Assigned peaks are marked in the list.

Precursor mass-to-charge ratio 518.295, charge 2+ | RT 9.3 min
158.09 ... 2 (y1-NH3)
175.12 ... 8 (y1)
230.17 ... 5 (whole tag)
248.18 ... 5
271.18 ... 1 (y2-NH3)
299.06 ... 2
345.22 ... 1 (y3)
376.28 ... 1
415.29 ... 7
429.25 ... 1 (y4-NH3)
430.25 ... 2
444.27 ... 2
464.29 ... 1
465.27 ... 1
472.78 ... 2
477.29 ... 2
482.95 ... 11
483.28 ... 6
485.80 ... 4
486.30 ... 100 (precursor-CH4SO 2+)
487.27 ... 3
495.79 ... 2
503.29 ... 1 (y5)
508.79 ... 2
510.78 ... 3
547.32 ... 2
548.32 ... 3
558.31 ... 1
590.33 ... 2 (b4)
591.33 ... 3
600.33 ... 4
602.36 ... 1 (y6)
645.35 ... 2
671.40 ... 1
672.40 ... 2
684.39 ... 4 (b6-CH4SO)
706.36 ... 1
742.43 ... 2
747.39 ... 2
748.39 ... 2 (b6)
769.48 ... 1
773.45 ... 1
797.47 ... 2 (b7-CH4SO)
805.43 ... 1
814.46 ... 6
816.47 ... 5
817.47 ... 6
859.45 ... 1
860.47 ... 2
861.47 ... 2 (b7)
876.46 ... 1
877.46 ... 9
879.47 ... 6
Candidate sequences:
1) (tmt)-GM(ox)VGTGLR, 90%
Modified residues: a TMT 6/10/11-plex tag on the N-terminus and oxidation on M2; Matched intensity: 53%; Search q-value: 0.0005; Species: Chlamydomonas reinhardtii; Order not fixed by the main ion series: G1-M2

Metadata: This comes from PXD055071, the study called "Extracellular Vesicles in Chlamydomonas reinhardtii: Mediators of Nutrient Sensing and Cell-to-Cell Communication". The sample analysed here came from Chlamydomonas reinhardtii. Sample details: material: extracellular vesicles from culture medium. The proteins underwent trypsin digestion. Note that the data were acquired on Orbitrap Fusion with HCD fragmentation.